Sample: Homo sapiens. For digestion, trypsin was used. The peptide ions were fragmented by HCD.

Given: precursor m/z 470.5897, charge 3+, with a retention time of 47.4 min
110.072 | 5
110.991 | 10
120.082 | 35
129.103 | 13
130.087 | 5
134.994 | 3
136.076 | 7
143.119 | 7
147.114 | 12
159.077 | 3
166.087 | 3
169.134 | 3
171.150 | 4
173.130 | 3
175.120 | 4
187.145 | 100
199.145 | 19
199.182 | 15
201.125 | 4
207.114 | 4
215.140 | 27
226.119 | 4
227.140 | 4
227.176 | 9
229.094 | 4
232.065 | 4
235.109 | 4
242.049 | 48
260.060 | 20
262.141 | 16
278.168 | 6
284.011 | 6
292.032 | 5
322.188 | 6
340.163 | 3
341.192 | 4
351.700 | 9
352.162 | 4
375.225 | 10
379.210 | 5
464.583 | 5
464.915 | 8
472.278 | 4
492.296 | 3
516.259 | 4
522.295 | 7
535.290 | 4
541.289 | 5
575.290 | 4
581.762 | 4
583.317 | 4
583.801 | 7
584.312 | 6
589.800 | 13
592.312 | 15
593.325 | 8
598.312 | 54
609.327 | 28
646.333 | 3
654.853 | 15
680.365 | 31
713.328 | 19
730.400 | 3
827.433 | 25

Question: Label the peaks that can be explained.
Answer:
* 147.114 = y1 +K
* 262.141 = y2 +D
* 375.225 = y3 +I
* 522.295 = y4 +F
* 609.327 = y5 +S
* 680.365 = y6 +A
* 827.433 = y7 +F
* 535.290 = y9^2 +NK
* 592.312 = y10^2 +N
* 227.140 = b2 +[Acetyl]-AL
* 583.317 = b5 +NNK
* 129.103 = y1-H2O
* 130.087 = y1-NH3
* 583.801 = y10-NH3^2
* 199.145 = a2
* 464.583 = parent-H2O^3
* 464.915 = parent-NH3^3
* 120.082 = imm F

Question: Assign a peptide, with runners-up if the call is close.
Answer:
* [Acetyl]-ALNNKFASFIDK, 0.99